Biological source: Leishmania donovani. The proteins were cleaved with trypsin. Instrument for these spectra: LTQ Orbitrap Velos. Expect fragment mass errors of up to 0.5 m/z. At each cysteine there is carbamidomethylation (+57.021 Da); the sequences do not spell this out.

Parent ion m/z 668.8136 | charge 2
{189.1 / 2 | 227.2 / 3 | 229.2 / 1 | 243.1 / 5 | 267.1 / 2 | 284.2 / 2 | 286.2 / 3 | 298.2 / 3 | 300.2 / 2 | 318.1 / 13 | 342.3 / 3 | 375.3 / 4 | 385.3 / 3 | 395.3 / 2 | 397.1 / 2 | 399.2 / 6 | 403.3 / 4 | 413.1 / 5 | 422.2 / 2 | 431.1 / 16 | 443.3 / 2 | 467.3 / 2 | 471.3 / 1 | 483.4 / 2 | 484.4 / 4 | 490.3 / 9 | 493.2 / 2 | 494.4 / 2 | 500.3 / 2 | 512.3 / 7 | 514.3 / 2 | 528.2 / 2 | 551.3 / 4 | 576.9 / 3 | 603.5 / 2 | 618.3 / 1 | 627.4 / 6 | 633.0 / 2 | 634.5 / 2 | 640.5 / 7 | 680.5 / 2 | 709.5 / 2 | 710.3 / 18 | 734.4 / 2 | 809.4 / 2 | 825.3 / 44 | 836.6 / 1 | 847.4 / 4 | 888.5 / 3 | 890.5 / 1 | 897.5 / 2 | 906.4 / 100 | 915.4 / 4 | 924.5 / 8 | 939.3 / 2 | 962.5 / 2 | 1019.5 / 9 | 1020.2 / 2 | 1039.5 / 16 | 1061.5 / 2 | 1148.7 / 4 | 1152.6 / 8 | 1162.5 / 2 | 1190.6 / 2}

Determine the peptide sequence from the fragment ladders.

The 2+ precursor ion, m/z 668.8136, has neutral mass 1335.613 Da.

The y ladder begins at 19.018 (water plus a proton) and is read from the C-terminus:
y(n) 422.2: +403.2 = an open gap
y(n) 551.3: +129.1 = E
y(n) 906.4: +355.1 = an open gap
y(n) 1019.5: +113.1 = L/I
y(n) 1148.7: +129.2 = E
Subtracting the last y ion from MH+: 187.9 = possibly G + M, or S + T (order not shown)

b-ion ladder, read starting at the N-terminus, from a single proton (1.007):
b2 189.1: +188.1 = possibly G + M, or S + T (order not shown)
b3 318.1: +129.0 = E
b4 431.1: +113.0 = L/I
b5 528.2: +97.1 = P
b(n) 915.4: +387.2 = an open gap
b(n) 1190.6: +275.2 = possibly C(+57.02) + D, or F + K/Q, or K/Q + M(+15.99) (order not shown)
Subtract the last b ion from the whole peptide (MH+, less water): 128.0 = K/Q

From b 528.2, y 551.3 and the neutral mass: 258.1 = tentatively E + E

What the steps support is [188.1 Da]ELP[258.1 Da]E[275.2 Da](K/Q); they leave the rest open. Each L may be isoleucine.

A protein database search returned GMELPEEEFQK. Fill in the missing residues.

Gap 188.1 -> GM (188.062)
Gap 258.1 -> EE (258.085)
Gap 275.2 -> FQ (275.127)
Total: 1335.602 Da calculated, 1335.613 Da from the precursor.

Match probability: 99%
Peak identities: 906.4 -> y(7); 431.1 -> b(4); 318.1 -> b(3); 1019.5 -> y(8); 640.5 -> y(10)++; 413.1 -> b(4)-H2O; 551.3 -> y(4); 915.4 -> b(8); 403.3 -> a(4); 1148.7 -> y(9); 888.5 -> y(7)-H2O; 422.2 -> y(3); 1190.6 -> b(10); 189.1 -> b(2); 528.2 -> b(5)